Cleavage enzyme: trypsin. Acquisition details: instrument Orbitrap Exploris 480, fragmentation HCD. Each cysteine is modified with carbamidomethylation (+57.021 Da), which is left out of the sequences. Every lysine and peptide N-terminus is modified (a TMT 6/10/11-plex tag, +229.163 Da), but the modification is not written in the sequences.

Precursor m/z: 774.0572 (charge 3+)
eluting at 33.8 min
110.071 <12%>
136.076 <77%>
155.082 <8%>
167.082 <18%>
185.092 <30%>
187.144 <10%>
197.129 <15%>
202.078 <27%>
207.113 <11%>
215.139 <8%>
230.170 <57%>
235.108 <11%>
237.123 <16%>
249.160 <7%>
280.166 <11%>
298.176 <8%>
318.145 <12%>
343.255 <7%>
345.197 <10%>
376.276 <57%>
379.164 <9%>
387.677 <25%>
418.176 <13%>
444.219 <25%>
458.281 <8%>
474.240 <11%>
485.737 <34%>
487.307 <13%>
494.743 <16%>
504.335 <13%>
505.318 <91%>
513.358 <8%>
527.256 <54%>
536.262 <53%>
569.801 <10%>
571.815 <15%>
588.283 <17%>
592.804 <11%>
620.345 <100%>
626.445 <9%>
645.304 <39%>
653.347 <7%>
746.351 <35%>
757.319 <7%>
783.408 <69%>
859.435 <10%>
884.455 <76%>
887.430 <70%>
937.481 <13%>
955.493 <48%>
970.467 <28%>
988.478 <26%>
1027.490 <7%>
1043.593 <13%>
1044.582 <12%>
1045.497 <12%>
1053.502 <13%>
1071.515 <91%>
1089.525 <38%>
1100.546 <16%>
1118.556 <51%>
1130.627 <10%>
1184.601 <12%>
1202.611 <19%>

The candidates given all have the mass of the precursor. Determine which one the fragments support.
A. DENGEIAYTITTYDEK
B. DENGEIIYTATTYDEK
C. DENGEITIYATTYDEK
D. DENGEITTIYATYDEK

Answer D: DENGEITTIYATYDEK.

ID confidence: 0.99
Labelled peaks:
Imm-Y	136.076
internal IT-CO	187.144
internal IT-H2O	197.129
internal YA-CO	207.113
internal IT	215.139
intact tag	230.170
internal YA	235.108
b1	345.197
y1	376.276
b2	474.240
y2-H2O	487.307
y2	505.318
b3	588.283
y3	620.345
b4	645.304
b5-NH3	757.319
y4	783.408
a6	859.435
y5	884.455
b6	887.430
y6-H2O	937.481
y6	955.493
b7-H2O	970.467
b7	988.478
b8-H2O	1071.515
b8	1089.525
y7-H2O	1100.546
y7	1118.556
b9-H2O	1184.601
b9	1202.611